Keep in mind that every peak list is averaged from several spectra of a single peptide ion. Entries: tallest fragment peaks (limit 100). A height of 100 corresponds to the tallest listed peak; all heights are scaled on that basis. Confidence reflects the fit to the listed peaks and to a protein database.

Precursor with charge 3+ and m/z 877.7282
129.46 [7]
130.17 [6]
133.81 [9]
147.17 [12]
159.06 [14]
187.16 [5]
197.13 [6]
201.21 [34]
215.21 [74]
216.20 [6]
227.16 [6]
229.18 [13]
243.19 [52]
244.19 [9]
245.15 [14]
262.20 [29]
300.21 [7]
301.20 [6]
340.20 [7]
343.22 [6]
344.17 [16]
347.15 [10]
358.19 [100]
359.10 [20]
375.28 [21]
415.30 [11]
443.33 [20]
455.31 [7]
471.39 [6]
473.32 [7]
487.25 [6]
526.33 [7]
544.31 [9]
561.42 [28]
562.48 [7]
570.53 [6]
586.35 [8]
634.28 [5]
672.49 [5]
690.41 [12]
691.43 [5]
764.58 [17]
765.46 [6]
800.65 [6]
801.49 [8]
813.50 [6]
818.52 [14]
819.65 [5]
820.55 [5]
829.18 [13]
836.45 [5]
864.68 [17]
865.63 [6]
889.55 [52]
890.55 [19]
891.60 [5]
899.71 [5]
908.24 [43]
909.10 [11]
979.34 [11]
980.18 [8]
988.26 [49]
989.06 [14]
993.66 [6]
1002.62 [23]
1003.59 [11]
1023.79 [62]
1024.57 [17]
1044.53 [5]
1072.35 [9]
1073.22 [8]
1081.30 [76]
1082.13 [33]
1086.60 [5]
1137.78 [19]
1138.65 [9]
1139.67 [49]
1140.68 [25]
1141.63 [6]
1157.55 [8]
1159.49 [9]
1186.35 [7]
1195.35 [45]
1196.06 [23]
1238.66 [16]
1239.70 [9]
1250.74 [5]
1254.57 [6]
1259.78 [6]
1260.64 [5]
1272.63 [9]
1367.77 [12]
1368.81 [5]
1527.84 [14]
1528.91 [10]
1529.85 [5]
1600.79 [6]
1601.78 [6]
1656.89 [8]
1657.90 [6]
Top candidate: LEDIDAC(cam)SAEC(cam)EVHIAQEWLDK 99%
Formula: C111H171N29O41S2; Monoisotopic mass: 2630.1629 Da; Residues the ladder does not order: none
Peak annotations: y1-NH3 at 130.17, y1 at 147.17, immonium W at 159.06, a2 at 215.21, b2 at 243.19, y2-NH3 at 245.15, y2 at 262.20, b3-H2O at 340.20, b3 at 358.19, b3 M+1 at 359.10, y3 at 375.28, a4 at 443.33, b4 at 471.39, y4-NH3 at 544.31, y4 at 561.42, y4 M+1 at 562.48, y9²⁺ at 570.53, b5 at 586.35, y5-H2O at 672.49, y5 at 690.41, y5 M+1 at 691.43, y12²⁺ at 764.58, y6-NH3 at 801.49, y6 at 818.52, y6 M+1 at 819.65, y13²⁺ at 829.18, y14²⁺ at 864.68, y7 at 889.55, y7 M+1 at 890.55, y15²⁺ at 908.24, y16²⁺ at 988.26, y8 at 1002.62, y8 M+1 at 1003.59, y17²⁺ at 1023.79, y18²⁺ at 1081.30, y19²⁺ at 1137.78, y9 at 1139.67, y9 M+1 at 1140.68, y20²⁺ at 1195.35, y10 at 1238.66, y10 M+1 at 1239.70, y21-H2O²⁺ at 1250.74, y21²⁺ at 1259.78, y11 at 1367.77, y11 M+1 at 1368.81, y12 at 1527.84, y12 M+1 at 1528.91, y13 at 1656.89, y13 M+1 at 1657.90

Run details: Sample: Zea mays. Precursors were fragmented using HCD. The fragment scans are low resolution (about ±0.5 m/z).